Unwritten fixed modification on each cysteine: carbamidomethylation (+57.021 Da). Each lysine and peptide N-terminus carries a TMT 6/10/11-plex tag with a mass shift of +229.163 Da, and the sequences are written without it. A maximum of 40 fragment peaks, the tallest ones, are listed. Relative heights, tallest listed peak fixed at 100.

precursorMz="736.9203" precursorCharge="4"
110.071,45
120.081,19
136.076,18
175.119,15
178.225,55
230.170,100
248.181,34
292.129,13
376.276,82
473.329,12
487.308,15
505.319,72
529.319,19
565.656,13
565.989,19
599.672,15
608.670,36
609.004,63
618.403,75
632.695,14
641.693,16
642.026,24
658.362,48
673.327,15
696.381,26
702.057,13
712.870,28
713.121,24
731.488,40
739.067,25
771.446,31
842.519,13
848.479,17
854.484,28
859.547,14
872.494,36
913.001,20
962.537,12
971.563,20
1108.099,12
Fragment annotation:
376.276 y1 +K
505.319 y2 +E
618.403 y3 +L
731.488 y4 +I
859.547 y5 +Q
529.319 b3 +GLE
658.362 b4 +E
771.446 b5 +I
872.494 b6 +T
971.563 b7 +V
565.656 b11^3
608.670 b12^3 +E
641.693 b13^3 +V
487.308 y2-18
842.519 y5-17
854.484 b6-18
292.129 internal YQ
110.071 imm(H)
136.076 imm(Y)
230.170 whole tag
565.989 b11^3+i
609.004 b12^3+i
642.026 b13^3+i
Suggested sequence: GLEEITVHNKDEVYQILEK
Estimated probability: 99%
Close rivals: none in contention
Chemical formula: C124[13C]12H221N28[15N]3O40; Calculated monoisotopic mass: 2943.6526 Da; Explained intensity: 70%; Protein match: Kinesin-like protein KIF11 (Kif11, Q6P9P6); Protein positions: 197-215

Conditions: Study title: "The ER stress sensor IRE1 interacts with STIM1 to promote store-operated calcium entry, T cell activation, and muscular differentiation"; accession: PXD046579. The sample was obtained from Mus musculus. Sample conditions: strain: mouse embryonic fibroblasts; material: cells; medium: 25 mM glucose medium; extract: Fe-NTA phosphopeptide enrichment; mixed genotypes: IRE1 knockout and IRE1 knockout with IRE1-HA re-expression. Cleaved with trypsin. The fragmentation method was HCD, and the measurements were made on Orbitrap Fusion Lumos.